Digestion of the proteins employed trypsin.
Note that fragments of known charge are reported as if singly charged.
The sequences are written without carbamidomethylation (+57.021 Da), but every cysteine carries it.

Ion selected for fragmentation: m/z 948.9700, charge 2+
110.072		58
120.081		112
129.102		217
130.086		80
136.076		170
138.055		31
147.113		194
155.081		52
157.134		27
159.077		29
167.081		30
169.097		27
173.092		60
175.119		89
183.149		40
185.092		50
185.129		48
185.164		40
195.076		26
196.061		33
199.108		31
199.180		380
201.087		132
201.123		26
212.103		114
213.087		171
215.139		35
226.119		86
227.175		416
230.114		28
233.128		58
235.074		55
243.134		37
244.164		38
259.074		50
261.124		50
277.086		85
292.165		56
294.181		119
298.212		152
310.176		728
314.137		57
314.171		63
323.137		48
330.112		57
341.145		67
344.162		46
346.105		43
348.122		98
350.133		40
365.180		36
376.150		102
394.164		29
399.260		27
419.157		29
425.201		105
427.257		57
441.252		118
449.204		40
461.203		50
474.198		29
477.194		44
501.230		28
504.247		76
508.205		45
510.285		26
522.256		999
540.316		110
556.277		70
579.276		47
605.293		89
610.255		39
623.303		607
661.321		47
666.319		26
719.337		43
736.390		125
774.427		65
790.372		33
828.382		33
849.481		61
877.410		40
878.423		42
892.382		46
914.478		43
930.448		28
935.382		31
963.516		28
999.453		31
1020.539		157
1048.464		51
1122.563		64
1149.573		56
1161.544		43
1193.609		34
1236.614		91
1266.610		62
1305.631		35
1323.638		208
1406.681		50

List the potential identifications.
#1 LLAEM[Oxidation]SSEGNLITPDYK 99%

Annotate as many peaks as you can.
129.102 -> y1-18, 130.086 -> y1-17, 136.076 -> imm Y, 147.113 -> y1, 157.134 -> LA-28 internal, 173.092 -> AE-28 internal, 185.092 -> PD-28 internal, 185.129 -> LA internal, 199.108 -> TP internal, 199.180 -> a2, 201.087 -> AE internal, 213.087 -> PD internal, 215.139 -> IT internal, 227.175 -> b2, 235.074 -> M[Oxidation]S internal, 259.074 -> EM[Oxidation]-18 internal, 277.086 -> EM[Oxidation] internal, 292.165 -> y2-18, 298.212 -> b3, 310.176 -> y2, 314.137 -> TPD internal, 314.171 -> LAE internal, 330.112 -> AEM[Oxidation]-18 internal, 348.122 -> AEM[Oxidation] internal, 376.150 -> PDY internal, 399.260 -> a4, 425.201 -> y3, 427.257 -> b4, 461.203 -> LAEM[Oxidation] internal, 504.247 -> y4-18, 522.256 -> y4, 556.277 -> b5-18, 605.293 -> y5-18, 623.303 -> y5, 661.321 -> b6, 736.390 -> y6, 849.481 -> y7, 877.410 -> b8, 963.516 -> y8, 1020.539 -> y9, 1048.464 -> b10, 1149.573 -> y10, 1161.544 -> b11, 1236.614 -> y11, 1305.631 -> y12-18, 1323.638 -> y12, 1406.681 -> y13-64

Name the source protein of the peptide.
Uridine 5'-monophosphate synthase (SFRICE_006310, A0A2H1V5H1, Spodoptera frugiperda), residues 356 to 372 (other genes whose proteins hold it: 3).

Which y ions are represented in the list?
y1, y2, y3, y4, y5, y6, y7, y8, y9, y10, y11 and y12.